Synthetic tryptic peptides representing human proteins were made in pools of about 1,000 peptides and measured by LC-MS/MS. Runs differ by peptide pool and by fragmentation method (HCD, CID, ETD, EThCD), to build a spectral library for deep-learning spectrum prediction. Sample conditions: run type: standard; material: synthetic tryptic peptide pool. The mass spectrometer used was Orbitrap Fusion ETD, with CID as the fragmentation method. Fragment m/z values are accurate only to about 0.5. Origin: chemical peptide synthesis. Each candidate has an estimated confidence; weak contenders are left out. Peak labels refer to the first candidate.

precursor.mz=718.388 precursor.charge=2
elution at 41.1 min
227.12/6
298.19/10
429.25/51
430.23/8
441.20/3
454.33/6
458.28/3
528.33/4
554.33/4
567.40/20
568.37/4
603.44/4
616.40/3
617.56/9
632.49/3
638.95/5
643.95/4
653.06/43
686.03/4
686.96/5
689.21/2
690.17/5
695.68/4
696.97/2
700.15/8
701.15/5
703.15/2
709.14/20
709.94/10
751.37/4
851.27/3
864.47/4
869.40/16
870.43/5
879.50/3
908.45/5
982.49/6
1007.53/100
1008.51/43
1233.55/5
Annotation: 429.25 y4, 430.23 y4 isotope, 454.33 b4, 528.33 y5, 567.40 b5, 568.37 b5 isotope, 617.56 b11++, 653.06 b12++, 709.14 prec-H2O++, 751.37 a7, 869.40 y8, 870.43 y8 isotope, 908.45 b8, 982.49 y9, 1007.53 b9, 1008.51 b9 isotope, 1233.55 b11
Ranking:
  KPEVLPDEVPEAL - 0.99
Modifications: none; Molecular formula: C65H106N14O22; Calculated mass: 1434.7606 Da; Share of listed intensity explained: 77%; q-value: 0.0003; Order taken from the database: K1-V4, P6-E8, P10-E11